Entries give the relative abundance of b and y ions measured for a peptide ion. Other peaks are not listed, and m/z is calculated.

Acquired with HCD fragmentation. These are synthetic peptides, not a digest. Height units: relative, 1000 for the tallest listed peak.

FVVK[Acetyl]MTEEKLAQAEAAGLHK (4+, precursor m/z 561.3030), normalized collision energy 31
1) Mz 147.113 Int 200 y1
2) Mz 247.144 Int 750 b2
3) Mz 263.161 Int 90 y5++
4) Mz 284.172 Int 280 y2
5) Mz 298.679 Int 110 y6++
6) Mz 346.213 Int 40 b3
7) Mz 397.256 Int 40 y3
8) Mz 398.719 Int 70 y8++
9) Mz 454.277 Int 370 y4
10) Mz 462.749 Int 20 y9++
11) Mz 516.318 Int 170 b4
12) Mz 525.314 Int 500 y5
13) Mz 567.797 Int 30 b9++
14) Mz 596.352 Int 910 y6
15) Mz 618.857 Int 100 y12++
16) Mz 624.339 Int 100 b10++
17) Mz 633.000 Int 360 y17+++
18) Mz 647.359 Int 100 b5
19) Mz 659.857 Int 110 b11++
20) Mz 666.023 Int 250 y18+++
21) Mz 683.378 Int 200 y13++
22) Mz 699.366 Int 80 b19+++
23) Mz 723.887 Int 40 b12++
24) Mz 725.394 Int 400 y7
25) Mz 747.899 Int 170 y14++
26) Mz 748.406 Int 150 b6
27) Mz 759.405 Int 40 b13++
28) Mz 796.431 Int 460 y8
29) Mz 798.423 Int 670 y15++
30) Mz 863.943 Int 1000 y16++
31) Mz 924.490 Int 200 y9
32) Mz 948.996 Int 230 y17++
33) Mz 995.527 Int 270 y10
34) Mz 1006.491 Int 80 b8
35) Mz 1108.611 Int 130 y11
36) Mz 1247.670 Int 30 b10
37) Mz 1318.708 Int 40 b11

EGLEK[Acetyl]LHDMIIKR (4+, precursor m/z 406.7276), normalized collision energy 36
1) Mz 175.119 Int 770 y1
2) Mz 208.653 Int 80 y3++
3) Mz 265.195 Int 50 y4++
4) Mz 300.155 Int 130 b3
5) Mz 303.214 Int 640 y2
6) Mz 304.841 Int 30 y7+++
7) Mz 330.715 Int 60 y5++
8) Mz 388.228 Int 60 y6++
9) Mz 416.298 Int 1000 y3
10) Mz 456.758 Int 700 y7++
11) Mz 513.300 Int 170 y8++
12) Mz 529.382 Int 440 y4
13) Mz 598.353 Int 90 y9++
14) Mz 660.423 Int 490 y5
15) Mz 662.874 Int 70 y10++
16) Mz 775.449 Int 780 y6
17) Mz 912.508 Int 220 y7
18) Mz 1025.592 Int 90 y8

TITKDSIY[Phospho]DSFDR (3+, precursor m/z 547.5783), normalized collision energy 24
1) Mz 175.119 Int 30 y1
2) Mz 215.139 Int 150 b2
3) Mz 290.146 Int 20 y2
4) Mz 437.214 Int 40 y3
5) Mz 498.197 Int 10 y7++
6) Mz 524.246 Int 70 y4
7) Mz 639.273 Int 80 y5
8) Mz 646.341 Int 30 b6
9) Mz 663.274 Int 50 y10++
10) Mz 713.798 Int 1000 y11++
11) Mz 759.425 Int 30 b7
12) Mz 770.340 Int 50 y12++
13) Mz 882.303 Int 120 y6
14) Mz 1082.419 Int 30 y8
15) Mz 1197.446 Int 50 y9

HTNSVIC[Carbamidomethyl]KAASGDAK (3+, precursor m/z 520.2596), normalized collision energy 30
1) Mz 147.113 Int 231 y1
2) Mz 218.150 Int 1000 y2
3) Mz 239.114 Int 256 b2
4) Mz 270.132 Int 26 b5++
5) Mz 374.203 Int 103 y8++
6) Mz 390.198 Int 26 y4
7) Mz 440.189 Int 154 b4
8) Mz 454.219 Int 179 y9++
9) Mz 477.230 Int 179 y5
10) Mz 506.256 Int 128 b9++
11) Mz 510.761 Int 128 y10++
12) Mz 539.257 Int 333 b5
13) Mz 541.774 Int 26 b10++
14) Mz 548.267 Int 410 y6
15) Mz 603.811 Int 26 y12++
16) Mz 619.305 Int 769 y7
17) Mz 652.341 Int 436 b6
18) Mz 660.832 Int 179 y13++
19) Mz 671.314 Int 667 b13++
20) Mz 711.356 Int 385 y14++
21) Mz 747.400 Int 282 y8
22) Mz 812.372 Int 205 b7
23) Mz 907.430 Int 231 y9
24) Mz 940.467 Int 26 b8
25) Mz 1020.514 Int 103 y10

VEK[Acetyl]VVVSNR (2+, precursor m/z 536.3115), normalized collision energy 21
1) Mz 175.119 Int 40 y1
2) Mz 229.118 Int 270 b2
3) Mz 289.162 Int 80 y2
4) Mz 376.194 Int 450 y3
5) Mz 399.224 Int 910 b3
6) Mz 422.256 Int 760 y7++
7) Mz 475.262 Int 560 y4
8) Mz 486.777 Int 200 y8++
9) Mz 498.292 Int 560 b4
10) Mz 574.331 Int 1000 y5
11) Mz 597.361 Int 290 b5
12) Mz 673.399 Int 850 y6
13) Mz 696.429 Int 170 b6
14) Mz 783.461 Int 20 b7
15) Mz 843.505 Int 460 y7

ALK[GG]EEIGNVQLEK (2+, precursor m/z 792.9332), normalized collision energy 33
1) Mz 147.113 Int 200 y1
2) Mz 185.128 Int 80 b2
3) Mz 276.155 Int 220 y2
4) Mz 389.239 Int 170 y3
5) Mz 427.266 Int 660 b3
6) Mz 517.298 Int 260 y4
7) Mz 556.309 Int 110 b4
8) Mz 616.366 Int 140 y5
9) Mz 685.352 Int 100 b5
10) Mz 700.873 Int 310 y11++
11) Mz 730.409 Int 110 y6
12) Mz 757.415 Int 80 y12++
13) Mz 787.431 Int 770 y7
14) Mz 798.436 Int 70 b6
15) Mz 900.515 Int 430 y8
16) Mz 1029.557 Int 640 y9
17) Mz 1158.600 Int 1000 y10
18) Mz 1400.738 Int 150 y11

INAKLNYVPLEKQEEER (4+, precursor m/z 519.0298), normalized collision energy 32
1) Mz 175.119 Int 60 y1
2) Mz 228.134 Int 30 b2
3) Mz 304.162 Int 70 y2
4) Mz 354.180 Int 20 y8+++
5) Mz 386.531 Int 110 y9+++
6) Mz 409.232 Int 20 b7++
7) Mz 409.704 Int 50 y6++
8) Mz 427.266 Int 40 b4
9) Mz 433.204 Int 30 y3
10) Mz 474.225 Int 40 y7++
11) Mz 530.767 Int 120 y8++
12) Mz 540.350 Int 20 b5
13) Mz 562.247 Int 60 y4
14) Mz 579.293 Int 1000 y9++
15) Mz 628.828 Int 20 y10++
16) Mz 654.393 Int 60 b6
17) Mz 690.305 Int 130 y5
18) Mz 817.457 Int 210 b7
19) Mz 818.400 Int 150 y6
20) Mz 947.443 Int 220 y7
21) Mz 1060.527 Int 90 y8
22) Mz 1157.580 Int 30 y9

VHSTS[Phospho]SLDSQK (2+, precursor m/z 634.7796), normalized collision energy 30
1) Mz 147.113 Int 140 y1
2) Mz 237.135 Int 1000 b2
3) Mz 324.167 Int 90 b3
4) Mz 362.203 Int 190 y3
5) Mz 477.230 Int 50 y4
6) Mz 585.245 Int 540 y10++
7) Mz 590.314 Int 70 y5
8) Mz 907.356 Int 80 b8
9) Mz 945.392 Int 80 y8
10) Mz 1032.425 Int 560 y9

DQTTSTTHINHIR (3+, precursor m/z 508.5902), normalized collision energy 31
1) Mz 175.119 Int 184 y1
2) Mz 244.093 Int 322 b2
3) Mz 288.203 Int 46 y2
4) Mz 326.698 Int 23 y5++
5) Mz 345.140 Int 34 b3
6) Mz 395.228 Int 172 y6++
7) Mz 425.262 Int 34 y3
8) Mz 445.751 Int 103 y7++
9) Mz 496.275 Int 207 y8++
10) Mz 539.305 Int 253 y4
11) Mz 539.791 Int 494 y9++
12) Mz 590.315 Int 575 y10++
13) Mz 640.839 Int 1000 y11++
14) Mz 652.389 Int 253 y5
15) Mz 789.448 Int 184 y6
16) Mz 890.495 Int 80 y7
17) Mz 1078.575 Int 34 y9

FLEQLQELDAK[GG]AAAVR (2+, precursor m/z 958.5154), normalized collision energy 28
1) Mz 175.119 Int 180 y1
2) Mz 261.160 Int 250 b2
3) Mz 274.187 Int 100 y2
4) Mz 345.224 Int 200 y3
5) Mz 390.202 Int 200 b3
6) Mz 416.262 Int 230 y4
7) Mz 487.299 Int 350 y5
8) Mz 518.261 Int 330 b4
9) Mz 631.345 Int 310 b5
10) Mz 643.347 Int 30 y11++
11) Mz 699.889 Int 70 y12++
12) Mz 729.437 Int 210 y6
13) Mz 759.404 Int 130 b6
14) Mz 763.918 Int 140 y13++
15) Mz 800.474 Int 360 y7
16) Mz 828.439 Int 270 y14++
17) Mz 884.981 Int 70 y15++
18) Mz 888.446 Int 160 b7
19) Mz 915.501 Int 690 y8
20) Mz 1001.530 Int 100 b8
21) Mz 1028.585 Int 640 y9
22) Mz 1116.557 Int 80 b9
23) Mz 1157.627 Int 770 y10
24) Mz 1187.594 Int 60 b10
25) Mz 1285.686 Int 1000 y11
26) Mz 1398.770 Int 430 y12
27) Mz 1429.732 Int 60 b11
28) Mz 1500.769 Int 20 b12
29) Mz 1526.828 Int 100 y13
30) Mz 1571.806 Int 30 b13
31) Mz 1655.871 Int 60 y14
32) Mz 1741.912 Int 30 b15

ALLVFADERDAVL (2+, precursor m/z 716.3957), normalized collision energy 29
1) Mz 132.102 Int 60 y1
2) Mz 185.128 Int 560 b2
3) Mz 231.170 Int 100 y2
4) Mz 298.213 Int 1000 b3
5) Mz 397.281 Int 250 b4
6) Mz 518.259 Int 20 y9++
7) Mz 544.349 Int 40 b5
8) Mz 565.796 Int 80 b10++
9) Mz 573.336 Int 40 y5
10) Mz 601.314 Int 50 b11++
11) Mz 615.386 Int 20 b6
12) Mz 702.378 Int 190 y6
13) Mz 817.405 Int 190 y7
14) Mz 888.442 Int 360 y8
15) Mz 1015.557 Int 20 b9
16) Mz 1035.510 Int 880 y9
17) Mz 1130.584 Int 40 b10
18) Mz 1134.579 Int 320 y10
19) Mz 1201.621 Int 250 b11
20) Mz 1247.663 Int 110 y11
21) Mz 1300.690 Int 50 b12

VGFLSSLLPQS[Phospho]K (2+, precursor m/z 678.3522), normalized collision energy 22
1) Mz 147.113 Int 30 y1
2) Mz 157.097 Int 20 b2
3) Mz 304.166 Int 230 b3
4) Mz 417.250 Int 170 b4
5) Mz 504.282 Int 70 b5
6) Mz 539.223 Int 1000 y4
7) Mz 591.314 Int 50 b6
8) Mz 600.307 Int 60 y10++
9) Mz 652.307 Int 390 y5
10) Mz 704.398 Int 210 b7
11) Mz 765.391 Int 100 y6
12) Mz 817.482 Int 420 b8
13) Mz 852.423 Int 230 y7
14) Mz 939.455 Int 530 y8
15) Mz 1052.539 Int 160 y9

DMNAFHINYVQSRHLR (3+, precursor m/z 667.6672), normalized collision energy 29
1) Mz 175.119 Int 120 y1
2) Mz 247.075 Int 190 b2
3) Mz 361.118 Int 280 b3
4) Mz 425.262 Int 60 y3
5) Mz 432.155 Int 240 b4
6) Mz 586.818 Int 340 y9++
7) Mz 643.360 Int 490 y10++
8) Mz 711.889 Int 1000 y11++
9) Mz 716.282 Int 70 b6
10) Mz 785.423 Int 850 y12++
11) Mz 820.942 Int 490 y13++
12) Mz 877.964 Int 640 y14++